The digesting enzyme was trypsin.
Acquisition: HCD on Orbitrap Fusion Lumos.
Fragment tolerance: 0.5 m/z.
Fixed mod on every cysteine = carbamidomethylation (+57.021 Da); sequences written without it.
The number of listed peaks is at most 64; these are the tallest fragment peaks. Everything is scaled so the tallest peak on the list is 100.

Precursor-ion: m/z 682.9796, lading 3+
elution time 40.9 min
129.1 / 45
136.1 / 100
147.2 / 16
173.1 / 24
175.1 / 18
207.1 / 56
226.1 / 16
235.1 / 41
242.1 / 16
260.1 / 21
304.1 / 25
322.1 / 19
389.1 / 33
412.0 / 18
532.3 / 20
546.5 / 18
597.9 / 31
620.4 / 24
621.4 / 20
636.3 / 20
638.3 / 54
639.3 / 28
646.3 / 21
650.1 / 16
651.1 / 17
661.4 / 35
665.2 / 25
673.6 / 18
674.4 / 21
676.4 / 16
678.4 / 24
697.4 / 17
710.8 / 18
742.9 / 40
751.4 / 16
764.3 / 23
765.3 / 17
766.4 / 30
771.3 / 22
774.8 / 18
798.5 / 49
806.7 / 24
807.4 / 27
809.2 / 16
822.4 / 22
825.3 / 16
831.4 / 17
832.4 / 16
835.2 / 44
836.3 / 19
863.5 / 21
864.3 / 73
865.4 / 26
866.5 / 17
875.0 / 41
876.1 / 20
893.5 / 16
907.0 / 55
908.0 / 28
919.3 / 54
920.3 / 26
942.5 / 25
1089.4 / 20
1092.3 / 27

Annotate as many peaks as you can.
136.1 -> Imm-Y, 175.1 -> y1, 207.1 -> a2, 235.1 -> b2, 304.1 -> b3-H2O, 322.1 -> b3, 597.9 -> b10-H2O^2, 636.3 -> y5, 678.4 -> y11^2, 697.4 -> b12-H2O^2, 742.9 -> y12^2, 764.3 -> y6, 807.4 -> b7, 835.2 -> y7, 836.3 -> y7 13C, 863.5 -> y14^2, 907.0 -> y15^2, 942.5 -> y16^2

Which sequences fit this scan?
YASLQEDYNKAQQDM[Oxidation]AR (secure, 99%)

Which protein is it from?
Uncharacterized protein (A0A913WWE5), residues 1801 to 1817.

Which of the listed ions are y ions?
y1, y5, y6, y7, y11, y12, y14, y15 and y16.